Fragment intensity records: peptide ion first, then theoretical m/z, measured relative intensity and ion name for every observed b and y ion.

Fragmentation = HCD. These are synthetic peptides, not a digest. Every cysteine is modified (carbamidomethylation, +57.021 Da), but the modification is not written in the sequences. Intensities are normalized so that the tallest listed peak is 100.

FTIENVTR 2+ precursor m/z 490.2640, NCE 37
175.119 31 y1
249.123 24 b2
276.167 14 y2
375.235 11 y3
489.278 62 y4
618.321 100 y5
731.405 91 y6
832.452 36 y7

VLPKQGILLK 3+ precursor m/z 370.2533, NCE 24
147.113 12 y1
213.160 15 b2
260.197 9 y2
373.281 5 y3
400.274 8 y7++
448.800 100 y8++
505.342 7 y9++
543.386 6 y5
671.445 20 y6
799.540 9 y7

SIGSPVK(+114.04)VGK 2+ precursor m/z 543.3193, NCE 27
147.113 1 y1
201.123 40 b2
204.134 7 y2
258.145 13 b3
303.203 6 y3
345.177 13 b4
371.235 28 y6++
414.751 4 y7++
443.261 13 y8++
499.803 4 y9++
545.341 8 y4
644.409 3 y5
741.462 61 y6
783.436 2 b7
828.494 10 y7
882.504 2 b8
885.515 100 y8

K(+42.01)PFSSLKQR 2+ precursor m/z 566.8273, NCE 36
175.119 56 y1
268.166 20 b2
303.178 6 y2
359.714 14 y6++
415.234 39 b3
431.272 7 y3
433.248 21 y7++
481.775 83 y8++
544.357 6 y4
631.389 31 y5
718.421 89 y6
865.489 98 y7
962.542 100 y8

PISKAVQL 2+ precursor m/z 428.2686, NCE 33
132.102 45 y1
211.144 48 b2
249.158 5 b5++
260.160 32 y2
298.176 27 b3
298.692 16 b6++
359.229 11 y3
362.721 8 b7++
426.271 28 b4
430.266 4 y4
497.308 41 b5
558.361 13 y5
596.377 26 b6
645.393 100 y6
724.435 10 b7
758.477 34 y7

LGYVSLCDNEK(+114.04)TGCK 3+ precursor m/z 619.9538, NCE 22
147.113 2 y1
171.113 12 b2
307.143 1 y2
334.176 24 b3
364.165 5 y3
433.245 8 b4
465.213 8 y4
475.722 3 y7++
520.277 3 b5
533.235 3 y8++
613.250 19 y9++
669.792 17 y10++
697.324 1 b11++
707.350 5 y5
713.308 100 y11++
762.843 60 y12++
836.393 3 y6
844.374 41 y13++
872.885 74 y14++
950.436 3 y7
1065.463 5 y8
1225.494 4 y9
1425.610 2 y11

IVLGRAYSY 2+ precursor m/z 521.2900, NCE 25
182.081 6 y1
213.160 32 b2
269.113 7 y2
326.244 2 b3
415.214 6 y7++
464.748 2 y8++
716.336 18 y6
773.467 8 b7
829.420 100 y7
860.499 6 b8
928.489 11 y8

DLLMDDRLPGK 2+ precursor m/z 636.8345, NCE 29
147.113 20 y1
229.118 72 b2
301.187 22 y3
342.202 44 b3
466.237 16 y8++
522.779 97 y9++
579.321 14 y10++
685.399 15 y6
800.426 61 y7
931.467 100 y8
972.482 20 b8
1044.551 21 y9
1126.556 17 b10

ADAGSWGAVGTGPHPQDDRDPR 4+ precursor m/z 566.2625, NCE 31
175.119 5 y1
187.071 13 b2
258.108 4 b3
272.172 100 y2
329.667 3 y5++
402.162 4 b5
483.227 3 y13+++
499.736 1 y8++
516.250 3 y14+++
539.929 1 y15+++
543.300 1 y4
558.936 4 y16+++
616.792 3 y10++
620.963 1 y17+++
645.303 5 y11++
658.327 1 y5
695.827 3 y12++
724.337 19 y13++
773.871 8 y14++
809.390 3 y15++
837.901 13 y16++
930.940 1 y17++

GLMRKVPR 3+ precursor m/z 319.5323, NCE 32
136.589 2 y2++
171.113 3 b2
175.119 27 y1
272.172 42 y2
328.222 7 y5++
371.240 9 y3
393.742 100 y6++
450.284 8 y7++
458.254 2 b4
499.335 20 y4
586.349 10 b5

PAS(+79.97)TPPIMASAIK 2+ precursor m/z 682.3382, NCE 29
147.113 9 y1
169.097 21 b2
260.197 6 y2
331.234 2 y3
336.096 11 b3
418.266 4 y4
437.143 2 b4
464.270 20 y9++
489.303 6 y5
620.344 7 y6
733.428 2 y7
744.333 3 b7
830.480 19 y8
927.533 100 y9
1028.581 12 y10
1104.479 2 b11
1195.579 6 y11
1266.616 2 y12